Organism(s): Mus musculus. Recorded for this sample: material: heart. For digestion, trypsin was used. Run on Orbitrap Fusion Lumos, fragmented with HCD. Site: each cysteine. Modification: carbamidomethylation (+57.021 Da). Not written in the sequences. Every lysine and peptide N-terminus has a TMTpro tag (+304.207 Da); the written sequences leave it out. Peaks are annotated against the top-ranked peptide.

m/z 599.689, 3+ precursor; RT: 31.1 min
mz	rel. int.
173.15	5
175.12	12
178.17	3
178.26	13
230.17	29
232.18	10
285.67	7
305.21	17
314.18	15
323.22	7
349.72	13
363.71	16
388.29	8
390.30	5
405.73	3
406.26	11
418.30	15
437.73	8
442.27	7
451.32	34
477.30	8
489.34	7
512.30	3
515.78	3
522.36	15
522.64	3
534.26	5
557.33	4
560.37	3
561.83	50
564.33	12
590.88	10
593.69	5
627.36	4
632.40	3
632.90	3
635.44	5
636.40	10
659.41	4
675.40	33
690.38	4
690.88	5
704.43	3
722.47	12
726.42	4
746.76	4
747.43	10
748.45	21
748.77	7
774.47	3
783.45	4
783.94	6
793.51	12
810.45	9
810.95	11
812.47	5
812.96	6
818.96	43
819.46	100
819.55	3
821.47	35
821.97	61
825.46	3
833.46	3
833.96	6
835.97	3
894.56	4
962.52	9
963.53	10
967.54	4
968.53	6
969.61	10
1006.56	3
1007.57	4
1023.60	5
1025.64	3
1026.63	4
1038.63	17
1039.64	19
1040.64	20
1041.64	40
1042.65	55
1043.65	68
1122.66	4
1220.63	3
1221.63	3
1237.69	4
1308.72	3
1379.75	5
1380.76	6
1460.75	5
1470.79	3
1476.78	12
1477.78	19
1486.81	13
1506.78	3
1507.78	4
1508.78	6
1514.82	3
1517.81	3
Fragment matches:
| m/z | ion |
|---|---|
| 561.83 | y8++ |
| 675.40 | b4 |
| 305.21 | intact tag |
| 418.30 | b1 |
| 175.12 | y1 |
| 489.34 | b2 |
| 1380.76 | y11 isotope |
| 690.88 | y11++ isotope |
| 1379.75 | y11 |
| 534.26 | y5 |
| 390.30 | a1 |
| 593.69 | precursor-H2O+++ |
| 690.38 | y11++ |
| 1007.57 | y7-NH3 isotope |
| 1237.69 | y9 |
| 1122.66 | y8 |
| 632.90 | b7++ isotope |
| 1308.72 | y10 |
| 1006.56 | y7-NH3 |
| 560.37 | b3 |
| 704.43 | b9++ |
| 774.47 | b5 |
| 512.30 | y7++ |
| 632.40 | b7++ |
Leading candidate: LAADVGKGSSQR
Match confidence: 0.90
Also possible: none found
Mods: only the fixed ones
Chemical formula: C64[13C]14H135N19[15N]4O24
Calculated monoisotopic mass: 1796.0401 Da
Bonds covered: 8 of 11
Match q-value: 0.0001
Protein match: ADP/ATP translocase 1 (Slc25a4, P48962)
Protein positions: 141-152
Precursor neutral mass: 1796.045 Da